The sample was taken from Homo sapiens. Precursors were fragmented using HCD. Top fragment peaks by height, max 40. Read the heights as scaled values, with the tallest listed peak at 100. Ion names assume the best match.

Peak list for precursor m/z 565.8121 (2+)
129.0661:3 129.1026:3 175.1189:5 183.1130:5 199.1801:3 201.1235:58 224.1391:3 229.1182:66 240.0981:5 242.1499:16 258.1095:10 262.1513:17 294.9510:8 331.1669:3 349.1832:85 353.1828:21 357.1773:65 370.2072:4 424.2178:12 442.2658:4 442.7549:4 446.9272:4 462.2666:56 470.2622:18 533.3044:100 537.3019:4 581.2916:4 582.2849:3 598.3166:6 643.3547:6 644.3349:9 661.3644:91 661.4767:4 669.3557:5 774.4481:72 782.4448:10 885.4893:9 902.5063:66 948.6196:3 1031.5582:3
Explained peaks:
* 533.3044 = y5
* 661.3644 = y6
* 349.1832 = y3
* 774.4481 = y7
* 229.1182 = b2
* 902.5063 = y8
* 357.1773 = b3
* 201.1235 = a2
* 462.2666 = y4
* 470.2622 = b4
* 262.1513 = y2
* 242.1499 = internal QL
* 258.1095 = internal EQ
* 782.4448 = b7
* 644.3349 = y6-NH3
* 598.3166 = b5
* 643.3547 = y6-H2O
* 175.1189 = y1
* 240.0981 = internal EQ-H2O
* 669.3557 = b6
* 581.2916 = b5-NH3
* 442.7549 = y8-H2O^2
* 442.2658 = a4
* 370.2072 = internal QLQ
* 1031.5582 = y9
Putative peptide: VEQLQALSSR - 99%
Formula: C47H83N15O17 | Monoisotopic mass: 1129.6091 Da | Precursor error: +0.5 ppm | From protein: Connector enhancer of kinase suppressor of ras 1 (CNKSR1, Q969H4) | Measured neutral mass: 1129.610 Da